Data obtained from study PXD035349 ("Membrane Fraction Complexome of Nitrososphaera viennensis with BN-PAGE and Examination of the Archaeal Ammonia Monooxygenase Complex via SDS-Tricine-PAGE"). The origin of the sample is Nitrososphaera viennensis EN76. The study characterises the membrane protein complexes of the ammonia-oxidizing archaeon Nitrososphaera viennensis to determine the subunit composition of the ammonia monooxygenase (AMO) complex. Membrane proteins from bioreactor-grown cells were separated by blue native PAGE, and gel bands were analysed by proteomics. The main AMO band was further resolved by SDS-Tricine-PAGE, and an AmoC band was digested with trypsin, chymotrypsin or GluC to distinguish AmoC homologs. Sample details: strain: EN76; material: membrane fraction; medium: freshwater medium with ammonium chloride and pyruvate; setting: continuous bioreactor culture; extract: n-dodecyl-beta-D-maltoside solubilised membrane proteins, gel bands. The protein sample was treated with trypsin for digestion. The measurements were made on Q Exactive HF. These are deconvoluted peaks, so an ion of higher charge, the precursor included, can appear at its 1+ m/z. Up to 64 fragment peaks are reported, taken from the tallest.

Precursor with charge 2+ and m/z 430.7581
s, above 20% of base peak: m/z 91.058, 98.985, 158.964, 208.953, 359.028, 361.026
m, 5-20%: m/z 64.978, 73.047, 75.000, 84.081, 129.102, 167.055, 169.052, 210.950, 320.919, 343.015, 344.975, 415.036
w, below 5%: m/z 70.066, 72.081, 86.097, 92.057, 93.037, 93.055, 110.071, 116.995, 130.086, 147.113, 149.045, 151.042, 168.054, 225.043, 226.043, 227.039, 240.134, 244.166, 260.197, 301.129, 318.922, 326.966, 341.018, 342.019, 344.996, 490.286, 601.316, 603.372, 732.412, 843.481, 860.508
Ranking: {"KEITEIK": "90%"}
Modifications: none; Elemental formula: C38H69N9O13; Theoretical neutral mass: 859.5015 Da; Error: +0.2 ppm; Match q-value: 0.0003; Protein match: Uncharacterized protein (NVIE_015230, A0A060HJS5); Protein positions: 6-12; Species: Nitrososphaera viennensis; Observed mass: 859.502 Da; Order not shown by the fragments: T4-E5
Peak labels: 84.081 is Imm-K-NH3 | 129.102 is y(1)-H2O | 147.113 is y(1) | 86.097 is Imm-L/I | 860.508 is prec | 260.197 is y(2) | 732.412 is y(6) | 130.086 is y(1)-NH3 | 603.372 is y(5) | 240.134 is b(2)-H2O | 601.316 is b(5) | 490.286 is y(4)